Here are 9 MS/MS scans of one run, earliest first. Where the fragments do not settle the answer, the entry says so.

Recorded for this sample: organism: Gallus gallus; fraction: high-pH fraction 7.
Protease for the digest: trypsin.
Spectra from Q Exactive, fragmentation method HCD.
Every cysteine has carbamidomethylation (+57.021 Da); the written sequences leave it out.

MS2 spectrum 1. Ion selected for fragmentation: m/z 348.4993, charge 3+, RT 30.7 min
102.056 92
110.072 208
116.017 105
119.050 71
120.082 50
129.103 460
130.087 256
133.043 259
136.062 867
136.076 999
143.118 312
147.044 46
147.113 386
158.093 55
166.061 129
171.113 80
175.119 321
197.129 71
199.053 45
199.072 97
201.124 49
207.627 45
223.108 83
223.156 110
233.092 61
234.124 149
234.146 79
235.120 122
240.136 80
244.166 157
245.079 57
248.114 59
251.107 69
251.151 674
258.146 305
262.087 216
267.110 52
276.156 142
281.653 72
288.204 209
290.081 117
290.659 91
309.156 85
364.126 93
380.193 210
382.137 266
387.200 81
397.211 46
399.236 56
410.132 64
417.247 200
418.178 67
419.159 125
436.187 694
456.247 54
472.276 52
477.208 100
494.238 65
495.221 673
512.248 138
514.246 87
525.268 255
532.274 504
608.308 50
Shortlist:
  LHEDICEK	likely, 75%
  LHEDLCEK	long shot, 25%
Annotation for the first candidate:
102.056 92 imm(E)
110.072 208 imm(H)
116.017 105 none
119.050 71 none
120.082 50 none
129.103 460 y1-H2O
130.087 256 y1-NH3
133.043 259 imm(C(cam))
136.062 867 none
136.076 999 none
143.118 312 none
147.044 46 none
147.113 386 y1
158.093 55 none
166.061 129 none
171.113 80 none
175.119 321 none
197.129 71 none
199.053 45 none
199.072 97 none
201.124 49 none
207.627 45 none
223.108 83 none
223.156 110 a2
233.092 61 none
234.124 149 none
234.146 79 none
235.120 122 none
240.136 80 none
244.166 157 none
245.079 57 none
248.114 59 b4++
251.107 69 none
251.151 674 b2
258.146 305 y2-H2O
262.087 216 none
267.110 52 none
276.156 142 y2
281.653 72 none
288.204 209 none
290.081 117 none
290.659 91 none
309.156 85 none
364.126 93 HED-H2O internal
380.193 210 b3
382.137 266 HED internal
387.200 81 none
397.211 46 none
399.236 56 none
410.132 64 none
417.247 200 none
418.178 67 y3-H2O
419.159 125 y3-NH3
436.187 694 y3
456.247 54 none
472.276 52 none
477.208 100 b4-H2O
494.238 65 none
495.221 673 b4
512.248 138 none
514.246 87 none
525.268 255 none
532.274 504 none
608.308 50 b5

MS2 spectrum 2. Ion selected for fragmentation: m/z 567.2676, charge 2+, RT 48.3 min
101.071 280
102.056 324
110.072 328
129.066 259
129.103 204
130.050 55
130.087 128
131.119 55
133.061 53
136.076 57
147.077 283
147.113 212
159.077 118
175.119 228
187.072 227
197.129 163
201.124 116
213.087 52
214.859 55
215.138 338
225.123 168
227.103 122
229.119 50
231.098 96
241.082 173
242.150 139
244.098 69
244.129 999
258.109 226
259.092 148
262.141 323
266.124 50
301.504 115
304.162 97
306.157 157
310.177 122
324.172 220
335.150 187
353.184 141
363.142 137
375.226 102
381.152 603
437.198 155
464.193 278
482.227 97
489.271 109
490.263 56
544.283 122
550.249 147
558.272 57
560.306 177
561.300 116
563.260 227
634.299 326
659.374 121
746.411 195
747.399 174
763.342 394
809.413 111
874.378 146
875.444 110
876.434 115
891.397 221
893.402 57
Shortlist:
  ELQEAVECR	near certain, 99%
Modifications: only the fixed ones
Mass error: +2.1 ppm
Annotation:
101.071 280 imm(Q)
102.056 324 a1
110.072 328 none
129.066 259 none
129.103 204 none
130.050 55 none
130.087 128 none
131.119 55 none
133.061 53 none
136.076 57 none
147.077 283 none
147.113 212 none
159.077 118 none
175.119 228 y1
187.072 227 none
197.129 163 none
201.124 116 none
213.087 52 none
214.859 55 none
215.138 338 a2
225.123 168 b2-H2O
227.103 122 none
229.119 50 none
231.098 96 none
241.082 173 none
242.150 139 none
244.098 69 none
244.129 999 none
258.109 226 none
259.092 148 none
262.141 323 none
266.124 50 none
301.504 115 none
304.162 97 none
306.157 157 none
310.177 122 none
324.172 220 none
335.150 187 y2
353.184 141 b3-H2O
363.142 137 none
375.226 102 none
381.152 603 none
437.198 155 y7-H2O++
464.193 278 y3
482.227 97 b4-H2O
489.271 109 none
490.263 56 none
544.283 122 none
550.249 147 none
558.272 57 none
560.306 177 none
561.300 116 none
563.260 227 y4
634.299 326 y5
659.374 121 none
746.411 195 none
747.399 174 none
763.342 394 y6
809.413 111 none
874.378 146 y7-NH3
875.444 110 none
876.434 115 none
891.397 221 y7
893.402 57 none

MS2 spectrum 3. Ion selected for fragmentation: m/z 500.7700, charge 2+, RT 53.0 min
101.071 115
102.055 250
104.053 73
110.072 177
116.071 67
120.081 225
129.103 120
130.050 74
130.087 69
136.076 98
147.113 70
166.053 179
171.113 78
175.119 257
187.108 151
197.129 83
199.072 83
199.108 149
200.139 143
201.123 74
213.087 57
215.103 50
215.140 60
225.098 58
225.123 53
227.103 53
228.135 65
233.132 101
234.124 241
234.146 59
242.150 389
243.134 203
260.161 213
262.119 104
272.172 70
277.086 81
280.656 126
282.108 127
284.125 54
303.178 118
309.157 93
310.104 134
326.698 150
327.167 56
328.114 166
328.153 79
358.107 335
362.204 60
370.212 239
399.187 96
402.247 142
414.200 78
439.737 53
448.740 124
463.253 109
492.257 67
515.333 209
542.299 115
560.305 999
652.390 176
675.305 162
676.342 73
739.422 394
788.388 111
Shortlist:
  NFSHLVQR	near certain, 99%
Modifications: none
Mass error: +0.4 ppm
Annotation:
101.071 115 imm(Q)
102.055 250 none
104.053 73 none
110.072 177 imm(H)
116.071 67 none
120.081 225 imm(F)
129.103 120 none
130.050 74 none
130.087 69 none
136.076 98 none
147.113 70 none
166.053 179 none
171.113 78 none
175.119 257 y1
187.108 151 none
197.129 83 none
199.072 83 none
199.108 149 none
200.139 143 none
201.123 74 none
213.087 57 none
215.103 50 none
215.140 60 none
225.098 58 none
225.123 53 none
227.103 53 none
228.135 65 none
233.132 101 none
234.124 241 a2
234.146 59 none
242.150 389 none
243.134 203 none
260.161 213 none
262.119 104 b2
272.172 70 none
277.086 81 none
280.656 126 none
282.108 127 none
284.125 54 none
303.178 118 y2
309.157 93 none
310.104 134 none
326.698 150 y5++
327.167 56 none
328.114 166 none
328.153 79 none
358.107 335 none
362.204 60 none
370.212 239 y6++
399.187 96 none
402.247 142 y3
414.200 78 none
439.737 53 none
448.740 124 none
463.253 109 none
492.257 67 precursor-NH3++
515.333 209 y4
542.299 115 none
560.305 999 none
652.390 176 y5
675.305 162 none
676.342 73 none
739.422 394 y6
788.388 111 none

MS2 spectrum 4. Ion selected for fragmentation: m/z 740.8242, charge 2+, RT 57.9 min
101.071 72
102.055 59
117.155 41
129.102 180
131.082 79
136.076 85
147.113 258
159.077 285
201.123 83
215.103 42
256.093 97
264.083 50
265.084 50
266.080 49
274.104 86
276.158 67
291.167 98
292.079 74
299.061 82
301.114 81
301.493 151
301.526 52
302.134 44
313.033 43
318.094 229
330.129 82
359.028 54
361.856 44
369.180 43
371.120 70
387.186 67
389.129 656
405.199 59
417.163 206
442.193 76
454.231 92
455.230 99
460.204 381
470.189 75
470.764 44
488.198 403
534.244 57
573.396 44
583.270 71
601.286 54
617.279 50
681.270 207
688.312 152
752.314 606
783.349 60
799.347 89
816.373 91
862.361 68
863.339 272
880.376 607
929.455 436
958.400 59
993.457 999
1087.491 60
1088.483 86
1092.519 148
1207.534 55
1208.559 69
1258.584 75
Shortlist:
  ASDDVLQAM(+15.99)EEEK	near certain, 99%
Modifications: oxidation on M9
Mass error: -4.1 ppm
Annotation:
101.071 72 imm(Q)
102.055 59 imm(E)
117.155 41 none
129.102 180 y1-H2O
131.082 79 a2
136.076 85 none
147.113 258 y1
159.077 285 b2
201.123 83 none
215.103 42 DV internal
256.093 97 b3-H2O
264.083 50 none
265.084 50 none
266.080 49 none
274.104 86 b3
276.158 67 y2
291.167 98 none
292.079 74 none
299.061 82 none
301.114 81 none
301.493 151 none
301.526 52 none
302.134 44 none
313.033 43 none
318.094 229 SDD internal
330.129 82 DDV internal
359.028 54 none
361.856 44 none
369.180 43 none
371.120 70 b4-H2O
387.186 67 y3-H2O
389.129 656 b4
405.199 59 y3
417.163 206 SDDV internal
442.193 76 none
454.231 92 none
455.230 99 none
460.204 381 a5
470.189 75 b5-H2O
470.764 44 none
488.198 403 b5
534.244 57 y4
573.396 44 none
583.270 71 b6-H2O
601.286 54 b6
617.279 50 y5-CH4SO
681.270 207 y5
688.312 152 y6-CH4SO
752.314 606 y6
783.349 60 b8-NH3
799.347 89 none
816.373 91 y7-CH4SO
862.361 68 y7-H2O
863.339 272 y7-NH3
880.376 607 y7
929.455 436 y8-CH4SO
958.400 59 none
993.457 999 y8
1087.491 60 none
1088.483 86 none
1092.519 148 y9
1207.534 55 y10
1208.559 69 none
1258.584 75 y11-CH4SO

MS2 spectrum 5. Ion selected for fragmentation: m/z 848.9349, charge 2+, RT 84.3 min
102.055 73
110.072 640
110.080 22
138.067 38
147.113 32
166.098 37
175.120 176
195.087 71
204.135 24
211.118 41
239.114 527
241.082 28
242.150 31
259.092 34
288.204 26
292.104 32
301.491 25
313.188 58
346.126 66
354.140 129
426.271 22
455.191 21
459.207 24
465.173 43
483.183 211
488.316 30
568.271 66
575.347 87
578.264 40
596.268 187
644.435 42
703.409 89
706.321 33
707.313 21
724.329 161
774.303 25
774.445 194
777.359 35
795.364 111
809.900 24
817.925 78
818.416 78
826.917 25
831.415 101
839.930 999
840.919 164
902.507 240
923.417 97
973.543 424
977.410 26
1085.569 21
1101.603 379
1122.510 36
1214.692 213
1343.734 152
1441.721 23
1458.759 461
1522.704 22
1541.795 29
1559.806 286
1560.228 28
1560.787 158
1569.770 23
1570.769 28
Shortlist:
  HTDELQAQAQSSLLR	near certain, 99%
Modifications: none
Mass error: +0.7 ppm
Annotation:
102.055 73 imm(E)
110.072 640 imm(H)
110.080 22 none
138.067 38 none
147.113 32 none
166.098 37 none
175.120 176 y1
195.087 71 none
204.135 24 none
211.118 41 a2
239.114 527 b2
241.082 28 none
242.150 31 LQ internal
259.092 34 none
288.204 26 y2
292.104 32 none
301.491 25 none
313.188 58 LQA internal
346.126 66 TDE internal
354.140 129 b3
426.271 22 none
455.191 21 a4
459.207 24 TDEL internal
465.173 43 b4-H2O
483.183 211 b4
488.316 30 y4
568.271 66 a5
575.347 87 y5
578.264 40 b5-H2O
596.268 187 b5
644.435 42 none
703.409 89 y6
706.321 33 b6-H2O
707.313 21 none
724.329 161 b6
774.303 25 none
774.445 194 y7
777.359 35 b7-H2O
795.364 111 b7
809.900 24 none
817.925 78 none
818.416 78 none
826.917 25 none
831.415 101 none
839.930 999 precursor-H2O++
840.919 164 none
902.507 240 y8
923.417 97 b8
973.543 424 y9
977.410 26 none
1085.569 21 none
1101.603 379 y10
1122.510 36 b10
1214.692 213 y11
1343.734 152 y12
1441.721 23 y13-NH3
1458.759 461 y13
1522.704 22 none
1541.795 29 y14-H2O
1559.806 286 y14
1560.228 28 none
1560.787 158 none
1569.770 23 none
1570.769 28 none

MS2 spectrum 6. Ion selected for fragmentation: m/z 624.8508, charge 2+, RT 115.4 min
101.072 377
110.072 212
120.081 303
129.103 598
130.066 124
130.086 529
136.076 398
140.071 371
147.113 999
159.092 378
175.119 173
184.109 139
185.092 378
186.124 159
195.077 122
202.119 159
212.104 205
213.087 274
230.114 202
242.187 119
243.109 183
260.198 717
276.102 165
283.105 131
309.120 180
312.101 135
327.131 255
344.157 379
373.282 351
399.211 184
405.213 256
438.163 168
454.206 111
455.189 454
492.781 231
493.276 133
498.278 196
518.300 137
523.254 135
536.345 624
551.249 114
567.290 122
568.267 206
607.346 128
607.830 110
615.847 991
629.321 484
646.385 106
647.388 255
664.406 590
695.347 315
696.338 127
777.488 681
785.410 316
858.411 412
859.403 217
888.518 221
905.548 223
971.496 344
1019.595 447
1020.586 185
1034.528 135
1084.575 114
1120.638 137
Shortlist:
  QTNQLQYLLK	near certain, 99%
Modifications: none
Mass error: -0.3 ppm
Annotation:
101.072 377 a1
110.072 212 none
120.081 303 none
129.103 598 y1-H2O
130.066 124 none
130.086 529 y1-NH3
136.076 398 imm(Y)
140.071 371 none
147.113 999 y1
159.092 378 none
175.119 173 none
184.109 139 none
185.092 378 none
186.124 159 none
195.077 122 none
202.119 159 a2
212.104 205 b2-H2O
213.087 274 b2-NH3
230.114 202 b2
242.187 119 y2-H2O
243.109 183 NQ internal
260.198 717 y2
276.102 165 none
283.105 131 none
309.120 180 none
312.101 135 none
327.131 255 b3-NH3
344.157 379 b3
373.282 351 y3
399.211 184 none
405.213 256 LQY internal
438.163 168 none
454.206 111 b4-H2O
455.189 454 b4-NH3
492.781 231 none
493.276 133 none
498.278 196 none
518.300 137 LQYL internal
523.254 135 none
536.345 624 y4
551.249 114 none
567.290 122 b5-H2O
568.267 206 none
607.346 128 none
607.830 110 none
615.847 991 precursor-H2O++
629.321 484 none
646.385 106 none
647.388 255 none
664.406 590 y5
695.347 315 b6-H2O
696.338 127 b6-NH3
777.488 681 y6
785.410 316 none
858.411 412 b7-H2O
859.403 217 b7-NH3
888.518 221 y7-NH3
905.548 223 y7
971.496 344 b8-H2O
1019.595 447 y8
1020.586 185 none
1034.528 135 none
1084.575 114 b9-H2O
1120.638 137 y9

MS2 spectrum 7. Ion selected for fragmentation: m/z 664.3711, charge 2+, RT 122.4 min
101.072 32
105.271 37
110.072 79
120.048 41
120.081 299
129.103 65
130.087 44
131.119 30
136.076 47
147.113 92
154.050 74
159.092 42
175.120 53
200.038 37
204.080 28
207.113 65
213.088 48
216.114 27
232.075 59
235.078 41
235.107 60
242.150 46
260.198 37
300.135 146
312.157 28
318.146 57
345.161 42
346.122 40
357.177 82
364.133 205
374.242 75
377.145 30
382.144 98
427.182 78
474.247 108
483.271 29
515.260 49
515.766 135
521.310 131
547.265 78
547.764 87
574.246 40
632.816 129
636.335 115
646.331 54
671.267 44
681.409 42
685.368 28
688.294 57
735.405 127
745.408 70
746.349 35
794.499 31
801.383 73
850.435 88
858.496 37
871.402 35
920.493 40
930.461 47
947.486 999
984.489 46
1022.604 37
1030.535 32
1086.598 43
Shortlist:
  LQDLLVVPM(+15.99)QR	very likely, 90%
Modifications: oxidation on M9
Mass error: -4.0 ppm
Annotation:
101.072 32 imm(Q)
105.271 37 none
110.072 79 none
120.048 41 none
120.081 299 none
129.103 65 none
130.087 44 none
131.119 30 none
136.076 47 none
147.113 92 none
154.050 74 none
159.092 42 none
175.120 53 y1
200.038 37 none
204.080 28 none
207.113 65 none
213.088 48 none
216.114 27 none
232.075 59 none
235.078 41 none
235.107 60 none
242.150 46 b2
260.198 37 none
300.135 146 none
312.157 28 none
318.146 57 none
345.161 42 none
346.122 40 none
357.177 82 b3
364.133 205 none
374.242 75 none
377.145 30 none
382.144 98 none
427.182 78 none
474.247 108 none
483.271 29 y4-CH4SO
515.260 49 none
515.766 135 none
521.310 131 none
547.265 78 y4
547.764 87 none
574.246 40 none
632.816 129 none
636.335 115 none
646.331 54 y5
671.267 44 none
681.409 42 y6-CH4SO
685.368 28 none
688.294 57 none
735.405 127 none
745.408 70 y6
746.349 35 none
794.499 31 none
801.383 73 none
850.435 88 none
858.496 37 y7
871.402 35 none
920.493 40 none
930.461 47 none
947.486 999 none
984.489 46 none
1022.604 37 y9-CH4SO
1030.535 32 none
1086.598 43 y9

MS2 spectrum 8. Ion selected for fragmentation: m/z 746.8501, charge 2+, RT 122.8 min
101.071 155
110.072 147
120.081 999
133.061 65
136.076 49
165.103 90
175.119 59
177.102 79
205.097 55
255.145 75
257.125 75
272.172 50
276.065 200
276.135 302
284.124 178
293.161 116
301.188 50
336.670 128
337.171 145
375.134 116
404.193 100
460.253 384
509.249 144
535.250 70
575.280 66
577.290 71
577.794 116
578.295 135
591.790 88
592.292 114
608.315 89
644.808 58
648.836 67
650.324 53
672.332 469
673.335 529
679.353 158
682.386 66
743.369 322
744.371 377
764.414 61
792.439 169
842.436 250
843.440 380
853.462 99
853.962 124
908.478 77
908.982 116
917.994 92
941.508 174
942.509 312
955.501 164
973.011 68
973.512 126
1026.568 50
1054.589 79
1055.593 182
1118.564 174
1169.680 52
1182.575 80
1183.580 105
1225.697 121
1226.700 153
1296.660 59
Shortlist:
  DCVYYLAVGNYR	very likely, 90%
Modifications: only the fixed ones
Mass error: +2.7 ppm
Annotation:
101.071 155 none
110.072 147 none
120.081 999 none
133.061 65 none
136.076 49 imm(Y)
165.103 90 none
175.119 59 y1
177.102 79 none
205.097 55 none
255.145 75 none
257.125 75 none
272.172 50 none
276.065 200 b2
276.135 302 none
284.124 178 none
293.161 116 none
301.188 50 none
336.670 128 none
337.171 145 none
375.134 116 b3
404.193 100 none
460.253 384 none
509.249 144 y4
535.250 70 none
575.280 66 none
577.290 71 none
577.794 116 none
578.295 135 none
591.790 88 none
592.292 114 none
608.315 89 y5
644.808 58 none
648.836 67 none
650.324 53 none
672.332 469 none
673.335 529 none
679.353 158 y6
682.386 66 none
743.369 322 none
744.371 377 none
764.414 61 none
792.439 169 y7
842.436 250 none
843.440 380 none
853.462 99 none
853.962 124 none
908.478 77 none
908.982 116 none
917.994 92 none
941.508 174 none
942.509 312 none
955.501 164 y8
973.011 68 none
973.512 126 none
1026.568 50 none
1054.589 79 none
1055.593 182 none
1118.564 174 y9
1169.680 52 none
1182.575 80 none
1183.580 105 none
1225.697 121 none
1226.700 153 none
1296.660 59 none
Another precursor seems to contribute: AGFQQAAAEHGLIVVAPDTSPR, charge 3, m/z 745.72; its peaks: y2 272.172, b3 276.135, b4 404.193, y4 460.253, y5 575.280, y6 672.332, y7 743.369, y8 842.436, y9 941.508, y10 1054.589

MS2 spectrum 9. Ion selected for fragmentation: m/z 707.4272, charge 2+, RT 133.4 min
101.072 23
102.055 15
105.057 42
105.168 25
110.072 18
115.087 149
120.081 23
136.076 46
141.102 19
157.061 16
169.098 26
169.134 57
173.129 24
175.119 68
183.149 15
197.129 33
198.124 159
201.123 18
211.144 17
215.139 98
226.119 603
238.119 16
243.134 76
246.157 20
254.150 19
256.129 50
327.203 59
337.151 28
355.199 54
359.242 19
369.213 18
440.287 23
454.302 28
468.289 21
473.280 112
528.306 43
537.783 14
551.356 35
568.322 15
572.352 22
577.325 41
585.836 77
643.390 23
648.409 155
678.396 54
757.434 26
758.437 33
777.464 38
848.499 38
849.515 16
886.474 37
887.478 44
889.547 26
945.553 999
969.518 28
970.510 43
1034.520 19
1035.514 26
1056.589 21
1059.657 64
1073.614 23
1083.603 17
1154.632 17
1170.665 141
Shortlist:
  TGPVIGGALPPPPIK	very likely, 90%
Modifications: none
Mass error: +0.5 ppm
Annotation:
101.072 23 none
102.055 15 none
105.057 42 none
105.168 25 none
110.072 18 none
115.087 149 none
120.081 23 none
136.076 46 none
141.102 19 none
157.061 16 none
169.098 26 none
169.134 57 none
173.129 24 none
175.119 68 none
183.149 15 none
197.129 33 none
198.124 159 none
201.123 18 none
211.144 17 none
215.139 98 none
226.119 603 none
238.119 16 b3-H2O
243.134 76 none
246.157 20 none
254.150 19 none
256.129 50 b3
327.203 59 a4
337.151 28 none
355.199 54 b4
359.242 19 none
369.213 18 none
440.287 23 none
454.302 28 y4
468.289 21 none
473.280 112 none
528.306 43 none
537.783 14 none
551.356 35 y5
568.322 15 none
572.352 22 none
577.325 41 none
585.836 77 none
643.390 23 none
648.409 155 y6
678.396 54 none
757.434 26 none
758.437 33 none
777.464 38 none
848.499 38 none
849.515 16 none
886.474 37 none
887.478 44 none
889.547 26 y9
945.553 999 none
969.518 28 none
970.510 43 none
1034.520 19 none
1035.514 26 none
1056.589 21 none
1059.657 64 y11
1073.614 23 none
1083.603 17 none
1154.632 17 none
1170.665 141 none